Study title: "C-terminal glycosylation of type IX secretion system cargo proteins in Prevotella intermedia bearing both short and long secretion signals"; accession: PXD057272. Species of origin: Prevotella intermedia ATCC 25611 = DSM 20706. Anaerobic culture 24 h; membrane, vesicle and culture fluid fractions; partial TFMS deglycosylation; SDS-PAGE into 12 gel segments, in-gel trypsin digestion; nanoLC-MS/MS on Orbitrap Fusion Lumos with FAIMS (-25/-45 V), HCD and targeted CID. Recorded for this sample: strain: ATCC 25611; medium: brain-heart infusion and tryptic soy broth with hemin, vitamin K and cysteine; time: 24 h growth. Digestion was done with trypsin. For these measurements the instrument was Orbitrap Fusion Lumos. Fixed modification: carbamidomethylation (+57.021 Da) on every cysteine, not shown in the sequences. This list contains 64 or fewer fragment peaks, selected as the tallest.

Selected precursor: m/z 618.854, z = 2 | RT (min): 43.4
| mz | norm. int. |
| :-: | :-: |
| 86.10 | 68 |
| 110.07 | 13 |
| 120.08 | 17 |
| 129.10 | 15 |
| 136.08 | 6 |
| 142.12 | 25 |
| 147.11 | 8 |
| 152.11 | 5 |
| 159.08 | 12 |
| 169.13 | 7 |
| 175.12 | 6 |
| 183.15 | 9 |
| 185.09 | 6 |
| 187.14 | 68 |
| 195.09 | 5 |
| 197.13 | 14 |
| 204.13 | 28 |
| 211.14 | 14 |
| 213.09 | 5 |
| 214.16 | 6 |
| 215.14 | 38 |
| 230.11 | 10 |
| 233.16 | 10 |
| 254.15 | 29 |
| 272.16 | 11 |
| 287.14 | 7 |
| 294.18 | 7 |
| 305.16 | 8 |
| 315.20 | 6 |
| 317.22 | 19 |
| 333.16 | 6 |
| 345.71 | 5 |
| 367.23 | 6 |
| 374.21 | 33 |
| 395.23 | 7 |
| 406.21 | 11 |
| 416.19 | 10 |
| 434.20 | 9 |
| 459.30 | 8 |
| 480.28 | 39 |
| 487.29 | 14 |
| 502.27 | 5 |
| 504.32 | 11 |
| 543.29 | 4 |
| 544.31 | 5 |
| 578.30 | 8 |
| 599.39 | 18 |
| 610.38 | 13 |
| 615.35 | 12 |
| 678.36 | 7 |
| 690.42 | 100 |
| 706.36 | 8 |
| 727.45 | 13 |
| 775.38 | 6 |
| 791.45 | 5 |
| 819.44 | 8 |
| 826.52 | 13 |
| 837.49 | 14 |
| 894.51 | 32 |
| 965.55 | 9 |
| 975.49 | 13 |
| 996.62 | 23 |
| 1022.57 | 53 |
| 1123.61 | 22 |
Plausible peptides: {"ITGAGFPIYIGK": "50%", "ITGAGFPLYIGK": "50%"}
The sequence fits with Ile and with Leu.
Identified fragments for the leading candidate:
- L/I immonium, 86.10
- F immonium, 120.08
- y1-H2O, 129.10
- Y immonium, 136.08
- y1, 147.11
- int(TG), 159.08
- int(PI-CO), 183.15
- a2, 187.14
- b2-H2O, 197.13
- y2, 204.13
- int(PI), 211.14
- b2, 215.14
- int(TGA), 230.11
- b3-H2O, 254.15
- b3, 272.16
- int(TGAG), 287.14
- y3, 317.22
- int(GAGF), 333.16
- y6 2+, 345.71
- int(PIY), 374.21
- y4, 480.28
- int(PIYI), 487.29
- int(PIYIG), 544.31
- y6, 690.42
- y7, 837.49
- y8, 894.51
- y9, 965.55
- y10, 1022.57
- y11, 1123.61
Apparently also in the isolation window: QLGLVQPITLR (2+), giving y1 175.12, y5 599.39, y6 727.45, y7 826.52, y9 996.62